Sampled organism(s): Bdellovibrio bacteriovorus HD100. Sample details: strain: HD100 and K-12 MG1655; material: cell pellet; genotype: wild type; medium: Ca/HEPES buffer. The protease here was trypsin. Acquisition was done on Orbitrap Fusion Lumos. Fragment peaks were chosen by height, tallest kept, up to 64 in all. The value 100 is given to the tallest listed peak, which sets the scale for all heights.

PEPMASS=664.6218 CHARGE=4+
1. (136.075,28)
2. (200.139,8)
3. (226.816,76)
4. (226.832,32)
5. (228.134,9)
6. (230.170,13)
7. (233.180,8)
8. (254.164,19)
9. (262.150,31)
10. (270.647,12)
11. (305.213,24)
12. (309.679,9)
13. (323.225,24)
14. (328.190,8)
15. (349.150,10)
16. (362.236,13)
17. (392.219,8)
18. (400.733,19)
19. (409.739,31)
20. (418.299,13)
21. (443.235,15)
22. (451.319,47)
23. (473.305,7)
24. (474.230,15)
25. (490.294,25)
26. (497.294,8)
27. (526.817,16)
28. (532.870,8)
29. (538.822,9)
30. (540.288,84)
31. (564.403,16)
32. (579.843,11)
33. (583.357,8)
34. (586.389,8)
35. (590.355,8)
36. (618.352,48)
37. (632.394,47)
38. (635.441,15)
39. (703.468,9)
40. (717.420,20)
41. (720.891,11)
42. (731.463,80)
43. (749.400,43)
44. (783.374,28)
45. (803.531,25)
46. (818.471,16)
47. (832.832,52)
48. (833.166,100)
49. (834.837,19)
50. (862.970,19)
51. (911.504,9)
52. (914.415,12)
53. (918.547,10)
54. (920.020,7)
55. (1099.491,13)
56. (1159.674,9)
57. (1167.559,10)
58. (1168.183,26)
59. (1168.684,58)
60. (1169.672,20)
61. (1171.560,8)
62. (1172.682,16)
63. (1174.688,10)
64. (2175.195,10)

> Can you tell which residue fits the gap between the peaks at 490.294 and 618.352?
Spacing 128.058 -> glutamine (Q), residue mass 128.059.

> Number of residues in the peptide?
19 residues in total.

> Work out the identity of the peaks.
136.075 imm(Y)
262.150 y_2
305.213 cleaved tag
362.236 b_1
474.230 y_4
490.294 b_2
538.822 y_7++
590.355 a_3
618.352 b_3
717.420 b_4
720.891 y_10++
749.400 y_11++
818.471 b_5
862.970 y_13++

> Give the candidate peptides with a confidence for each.
[TMTpro]-GQQVTLNLGSNYGLK[TMTpro]PDSR
Estimated probability: 99%

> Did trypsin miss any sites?
There are none.

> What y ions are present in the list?
y2, y4, y7, y10, y11 and y13.